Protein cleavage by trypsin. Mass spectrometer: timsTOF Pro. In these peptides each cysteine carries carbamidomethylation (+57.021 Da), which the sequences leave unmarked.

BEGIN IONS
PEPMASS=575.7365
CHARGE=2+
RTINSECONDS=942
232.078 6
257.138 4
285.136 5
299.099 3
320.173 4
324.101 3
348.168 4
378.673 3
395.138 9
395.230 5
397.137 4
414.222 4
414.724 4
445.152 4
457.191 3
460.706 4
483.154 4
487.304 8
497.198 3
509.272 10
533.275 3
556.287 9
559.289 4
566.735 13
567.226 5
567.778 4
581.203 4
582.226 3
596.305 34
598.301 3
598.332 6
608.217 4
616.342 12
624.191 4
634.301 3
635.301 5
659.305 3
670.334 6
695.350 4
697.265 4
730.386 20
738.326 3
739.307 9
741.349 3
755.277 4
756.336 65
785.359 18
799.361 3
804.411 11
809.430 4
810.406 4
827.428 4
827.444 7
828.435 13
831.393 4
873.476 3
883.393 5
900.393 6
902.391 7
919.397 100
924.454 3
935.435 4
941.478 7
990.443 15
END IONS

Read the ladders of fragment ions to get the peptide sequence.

The precursor appears at m/z 575.7365 with charge 2+; its neutral mass is 1149.458 Da.

The y ions, taken from the C-terminus, build up from water plus a proton (19.018):
y 395.230: +376.212 = an unresolved gap
y 509.272: +114.042 = N
y 596.305: +87.033 = S
y 756.336: +160.031 = C(+57.02)
y 919.397: +163.061 = Y
y 990.443: +71.046 = A
The last y ion falls 160.02 short of MH+, which corresponds to C(+57.02)

Reading from the N-terminal end, the b series starts at a proton (1.007):
b2 232.078: +231.071 = a gap consistent with A + C(+57.02)
b3 395.138: +163.060 = Y

What the steps support is CAYCSN<gap 376.212>; they leave the rest open.

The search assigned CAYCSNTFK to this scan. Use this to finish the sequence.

TFK accounts for the 376.212 gap (calc. 376.211).
Total: 1149.458 Da calculated, 1149.458 Da from the precursor.

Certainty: very strong, 99%
Peak assignments: 232.078 [b2] | 324.101 [internal YC] | 378.673 [y6++] | 395.138 [b3] | 395.230 [y3] | 509.272 [y4] | 566.735 [precursor-H2O++] | 567.226 [precursor-NH3++] | 596.305 [y5] | 624.191 [b5-H2O] | 738.326 [y6-H2O] | 739.307 [y6-NH3] | 756.336 [y6] | 919.397 [y7] | 990.443 [y8]